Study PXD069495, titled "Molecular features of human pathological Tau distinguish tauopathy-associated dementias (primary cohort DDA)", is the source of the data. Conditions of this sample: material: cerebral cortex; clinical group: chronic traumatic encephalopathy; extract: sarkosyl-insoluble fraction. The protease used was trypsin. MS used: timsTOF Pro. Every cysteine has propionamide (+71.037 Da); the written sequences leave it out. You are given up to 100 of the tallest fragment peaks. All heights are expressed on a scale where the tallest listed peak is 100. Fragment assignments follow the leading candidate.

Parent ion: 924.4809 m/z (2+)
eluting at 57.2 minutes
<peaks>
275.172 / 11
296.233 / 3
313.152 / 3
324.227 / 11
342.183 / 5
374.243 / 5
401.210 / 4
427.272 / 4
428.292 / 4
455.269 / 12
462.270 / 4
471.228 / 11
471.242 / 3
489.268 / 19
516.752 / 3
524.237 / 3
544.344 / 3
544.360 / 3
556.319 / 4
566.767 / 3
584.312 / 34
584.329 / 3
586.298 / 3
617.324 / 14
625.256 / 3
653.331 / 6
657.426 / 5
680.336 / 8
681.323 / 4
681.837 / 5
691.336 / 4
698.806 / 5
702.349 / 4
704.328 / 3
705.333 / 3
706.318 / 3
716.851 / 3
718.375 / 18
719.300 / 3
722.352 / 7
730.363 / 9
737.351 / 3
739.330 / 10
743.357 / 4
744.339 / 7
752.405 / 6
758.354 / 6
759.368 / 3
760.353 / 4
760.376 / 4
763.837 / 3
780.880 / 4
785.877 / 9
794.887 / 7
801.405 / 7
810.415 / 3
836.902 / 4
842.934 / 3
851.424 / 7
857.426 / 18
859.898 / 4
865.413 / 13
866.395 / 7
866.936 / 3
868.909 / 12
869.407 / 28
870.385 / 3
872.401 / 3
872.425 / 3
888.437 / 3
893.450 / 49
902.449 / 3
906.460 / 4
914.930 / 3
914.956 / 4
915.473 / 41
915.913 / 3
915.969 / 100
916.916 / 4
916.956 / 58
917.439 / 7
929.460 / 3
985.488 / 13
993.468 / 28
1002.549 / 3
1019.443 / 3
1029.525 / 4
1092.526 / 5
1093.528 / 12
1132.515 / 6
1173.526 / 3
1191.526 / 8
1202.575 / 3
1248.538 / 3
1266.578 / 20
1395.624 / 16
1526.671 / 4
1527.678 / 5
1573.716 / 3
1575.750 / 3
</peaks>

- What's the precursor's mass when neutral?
  The expression (m/z − 1.00728) × 2 evaluates to 1846.947 Da.

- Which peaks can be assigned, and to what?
  275.172 [y(2) +QK], 374.243 [y(3) +V], 324.227 [b(3) +LPL], 455.269 [b(4) +M], 584.312 [b(5) +E], 758.354 [b(6) +C], 857.426 [b(7) +V], 985.488 [b(8) +Q], 851.424 [b(14)++], 296.233 [a(3)], 427.272 [a(4)], 556.319 [a(5)], 730.363 [a(6)], 915.473 [precursor-H2O++], 915.969 [precursor-NH3++], 342.183 [internal PLM], 471.228 [internal PLME], 744.339 [internal PLMECV]

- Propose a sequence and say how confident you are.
  LPLMECVQMTKEVQK [98%]

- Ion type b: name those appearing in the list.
  b3, b4, b5, b6, b7, b8 and b14.